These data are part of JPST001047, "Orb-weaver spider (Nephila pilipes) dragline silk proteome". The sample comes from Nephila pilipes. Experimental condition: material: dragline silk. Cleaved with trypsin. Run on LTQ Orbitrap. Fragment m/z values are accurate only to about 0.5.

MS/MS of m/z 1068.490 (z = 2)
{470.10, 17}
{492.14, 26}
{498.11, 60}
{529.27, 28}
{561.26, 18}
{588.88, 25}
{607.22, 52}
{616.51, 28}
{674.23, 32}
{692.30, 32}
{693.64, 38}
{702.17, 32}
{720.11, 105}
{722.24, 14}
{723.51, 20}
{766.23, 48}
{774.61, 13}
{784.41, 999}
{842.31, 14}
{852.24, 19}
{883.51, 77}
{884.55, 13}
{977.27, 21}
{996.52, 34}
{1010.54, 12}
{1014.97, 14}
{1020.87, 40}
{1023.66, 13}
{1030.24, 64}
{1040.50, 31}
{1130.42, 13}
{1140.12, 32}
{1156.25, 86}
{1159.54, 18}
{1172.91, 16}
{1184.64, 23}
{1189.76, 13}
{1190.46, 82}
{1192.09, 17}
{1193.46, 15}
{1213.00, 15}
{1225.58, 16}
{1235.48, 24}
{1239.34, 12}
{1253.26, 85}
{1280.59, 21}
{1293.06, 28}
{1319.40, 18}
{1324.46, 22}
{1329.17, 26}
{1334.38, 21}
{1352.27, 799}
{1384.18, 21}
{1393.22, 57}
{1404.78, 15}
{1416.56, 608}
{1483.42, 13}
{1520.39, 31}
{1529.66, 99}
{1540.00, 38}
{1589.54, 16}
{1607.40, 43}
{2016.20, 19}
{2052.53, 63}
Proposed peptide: PAYC[Carbamidomethyl]DIPC[Carbamidomethyl]YLVPASPC[Carbamidomethyl]PR - 0.99
Mods: carbamidomethylation on C4, carbamidomethylation on C8 and carbamidomethylation on C16 | Theoretical neutral mass: 2134.9638 Da | Matched intensity: 74% | Species: Nephila pilipes | Specificity: one end was not made by the enzyme | Order not fixed by the main ion series: P1-C4, P7-C8, P12-A13, P15-R18
Peak identities: 492.14 = b4; 529.27 = y4; 607.22 = b5; 692.30 = a6; 702.17 = b6-H2O; 720.11 = b6; 766.23 = y7-H2O; 784.41 = y7; 883.51 = y8; 884.55 = y8 isotope; 977.27 = b8; 996.52 = y9; 1140.12 = b9; 1235.48 = b10-H2O; 1253.26 = b10; 1324.46 = a11; 1334.38 = b11-H2O; 1352.27 = b11; 1416.56 = y12; 1520.39 = b13; 1529.66 = y13; 1607.40 = b14